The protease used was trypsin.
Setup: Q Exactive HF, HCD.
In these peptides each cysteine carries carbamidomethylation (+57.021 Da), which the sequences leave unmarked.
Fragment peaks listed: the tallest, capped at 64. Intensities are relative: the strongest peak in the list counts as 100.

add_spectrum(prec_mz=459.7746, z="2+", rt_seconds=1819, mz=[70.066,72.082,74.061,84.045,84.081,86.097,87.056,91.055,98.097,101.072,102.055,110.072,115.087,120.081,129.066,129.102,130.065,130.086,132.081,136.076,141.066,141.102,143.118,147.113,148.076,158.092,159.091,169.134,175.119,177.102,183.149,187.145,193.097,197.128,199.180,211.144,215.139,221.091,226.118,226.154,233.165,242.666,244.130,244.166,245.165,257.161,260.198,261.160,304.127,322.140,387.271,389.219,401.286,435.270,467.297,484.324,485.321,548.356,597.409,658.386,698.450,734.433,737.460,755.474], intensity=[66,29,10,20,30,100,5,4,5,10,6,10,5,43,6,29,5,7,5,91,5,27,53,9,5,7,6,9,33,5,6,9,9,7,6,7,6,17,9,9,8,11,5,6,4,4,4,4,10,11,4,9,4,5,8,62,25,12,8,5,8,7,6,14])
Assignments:
y1: 175.119
y3: 387.271
y4: 484.324
y4²⁺: 242.666
y5: 597.409
y6: 698.450
y7: 755.474
b2: 221.091
b3: 322.140
y1-NH3: 158.092
y2-NH3: 257.161
y4-NH3: 467.297
y7-H2O: 737.460
b3-H2O: 304.127
a2: 193.097
int(LP-CO): 183.149
int(TL-CO): 187.145
int(TL-H2O): 197.128
int(LP): 211.144
int(TL): 215.139
Imm-P: 70.066
Imm-V: 72.082
Imm-T: 74.061
Imm-L/I: 86.097
Imm-Y: 136.076
Possible identities: {"YGTLPLVR": "very high"}
Chemical formula: C43H71N11O11 | Calculated mass: 917.5335 Da | Mass error: +1.3 ppm | Bond coverage: 6 of 7 | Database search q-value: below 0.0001 | Neutral mass: 917.535 Da